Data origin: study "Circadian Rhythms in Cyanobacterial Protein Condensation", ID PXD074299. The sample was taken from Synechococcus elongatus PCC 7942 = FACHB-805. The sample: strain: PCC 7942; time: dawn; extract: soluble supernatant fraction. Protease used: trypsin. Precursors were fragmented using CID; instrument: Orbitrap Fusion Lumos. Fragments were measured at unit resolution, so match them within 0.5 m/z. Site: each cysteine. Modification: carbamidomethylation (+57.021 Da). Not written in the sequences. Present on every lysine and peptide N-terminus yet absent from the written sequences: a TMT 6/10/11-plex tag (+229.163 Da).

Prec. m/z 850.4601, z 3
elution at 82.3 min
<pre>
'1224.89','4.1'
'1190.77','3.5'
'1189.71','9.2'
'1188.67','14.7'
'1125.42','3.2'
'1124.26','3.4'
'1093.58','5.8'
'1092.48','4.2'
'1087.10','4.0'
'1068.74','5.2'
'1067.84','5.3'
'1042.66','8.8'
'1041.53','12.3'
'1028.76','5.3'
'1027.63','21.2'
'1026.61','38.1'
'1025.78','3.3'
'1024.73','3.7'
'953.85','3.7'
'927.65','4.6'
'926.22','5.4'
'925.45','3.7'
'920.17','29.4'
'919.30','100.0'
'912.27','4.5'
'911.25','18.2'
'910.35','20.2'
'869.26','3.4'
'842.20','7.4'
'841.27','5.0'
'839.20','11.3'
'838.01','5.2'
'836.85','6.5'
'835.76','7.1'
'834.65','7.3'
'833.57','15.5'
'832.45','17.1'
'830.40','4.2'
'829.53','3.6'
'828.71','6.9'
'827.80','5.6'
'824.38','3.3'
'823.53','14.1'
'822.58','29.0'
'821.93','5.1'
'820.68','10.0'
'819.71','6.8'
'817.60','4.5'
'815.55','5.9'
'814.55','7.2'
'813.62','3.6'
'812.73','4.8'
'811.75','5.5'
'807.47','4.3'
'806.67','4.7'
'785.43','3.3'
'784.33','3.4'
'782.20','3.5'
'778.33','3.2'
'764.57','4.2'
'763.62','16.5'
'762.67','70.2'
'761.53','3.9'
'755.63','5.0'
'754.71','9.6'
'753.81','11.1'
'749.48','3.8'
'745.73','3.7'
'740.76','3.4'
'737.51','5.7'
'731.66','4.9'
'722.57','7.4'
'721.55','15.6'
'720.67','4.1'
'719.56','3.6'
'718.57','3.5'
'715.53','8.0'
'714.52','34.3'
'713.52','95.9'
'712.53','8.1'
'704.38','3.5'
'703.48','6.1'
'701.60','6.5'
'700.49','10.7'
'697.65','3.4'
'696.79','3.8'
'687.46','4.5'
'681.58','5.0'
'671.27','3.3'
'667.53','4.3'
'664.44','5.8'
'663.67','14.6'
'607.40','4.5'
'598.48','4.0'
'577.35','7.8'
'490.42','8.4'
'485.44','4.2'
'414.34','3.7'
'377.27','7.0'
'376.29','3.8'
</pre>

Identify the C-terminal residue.
That is arginine (R).

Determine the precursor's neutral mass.
2548.358 Da. Working: subtract the proton mass 1.00728 from the m/z, then multiply by 3.

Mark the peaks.
y6 700.49, y8 927.65, y9 1041.53, y10 1188.67, y11++ 663.67, y13++ 762.67, y16++ 919.30, b2 414.34, b3 485.44, b4 598.48, b5 713.52, b8 1026.61, b5 isotope 714.52, b8 isotope 1027.63, y9 isotope 1042.66, y10 isotope 1189.71

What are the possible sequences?
AIALDPTDPTHFNNLGNLLQR [firm]